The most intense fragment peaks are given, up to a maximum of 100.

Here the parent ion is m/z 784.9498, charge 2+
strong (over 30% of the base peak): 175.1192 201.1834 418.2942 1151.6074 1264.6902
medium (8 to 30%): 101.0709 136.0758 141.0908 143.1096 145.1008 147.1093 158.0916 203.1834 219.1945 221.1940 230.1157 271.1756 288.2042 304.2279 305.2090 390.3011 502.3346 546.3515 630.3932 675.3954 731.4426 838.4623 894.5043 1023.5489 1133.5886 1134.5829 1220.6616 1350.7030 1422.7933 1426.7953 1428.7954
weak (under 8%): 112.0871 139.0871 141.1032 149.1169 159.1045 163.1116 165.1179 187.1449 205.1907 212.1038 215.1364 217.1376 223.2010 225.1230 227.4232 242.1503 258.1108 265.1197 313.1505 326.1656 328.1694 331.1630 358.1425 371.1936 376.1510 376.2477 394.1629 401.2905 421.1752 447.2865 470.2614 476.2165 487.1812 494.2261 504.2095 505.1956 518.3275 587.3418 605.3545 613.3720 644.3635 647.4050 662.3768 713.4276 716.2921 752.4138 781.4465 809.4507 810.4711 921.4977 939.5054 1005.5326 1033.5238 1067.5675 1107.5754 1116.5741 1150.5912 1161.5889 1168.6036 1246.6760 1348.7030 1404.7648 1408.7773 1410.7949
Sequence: (+304.21)-LQEYTQTILR [0.99]
Calculated monoisotopic mass: 1567.8877 Da; Error: -1.7 ppm; Matched intensity: 48%; Cleavages seen: 9 of 9
Ions assigned: 175.1192 y1, 1151.6074 y9, 418.2942 b1, 894.5043 y7, 1023.5489 y8, 675.3954 b3, 136.0758 immonium Y, 731.4426 y6, 1134.5829 y9-NH3, 546.3515 b2, 271.1756 y2-NH3, 101.0709 immonium Q, 838.4623 b4, 288.2042 y2, 502.3346 y4, 390.3011 a1, 158.0916 y1-NH3, 1133.5886 y9-H2O, 630.3932 y5, 230.1157 int. TQ, 1150.5912 b7-H2O, 1005.5326 y8-H2O, 1067.5675 b6, 212.1038 int. TQ-H2O, 313.1505 int. TQT-H2O, 401.2905 y3, 331.1630 int. TQT, 647.4050 a3, 939.5054 b5, 112.0871 immonium R-NH3, 921.4977 b5-H2O, 1168.6036 b7, 810.4711 a4, 258.1108 int. QE, 613.3720 y5-NH3, 713.4276 y6-H2O, 376.1510 int. EYT-H2O, 494.2261 int. YTQT, 265.1197 int. YT, 421.1752 int. QEY, 394.1629 int. EYT

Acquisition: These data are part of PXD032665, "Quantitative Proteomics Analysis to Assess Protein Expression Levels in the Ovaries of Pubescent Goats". Sample species: Capra hircus. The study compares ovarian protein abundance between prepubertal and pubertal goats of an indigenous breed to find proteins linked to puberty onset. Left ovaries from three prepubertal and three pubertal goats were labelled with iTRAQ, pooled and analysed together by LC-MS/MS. Sample details: strain: Anhui white goat; material: ovary; itraq mix: prepubertal and pubertal ovaries. Cleavage enzyme: trypsin. Instrument: Q Exactive HF.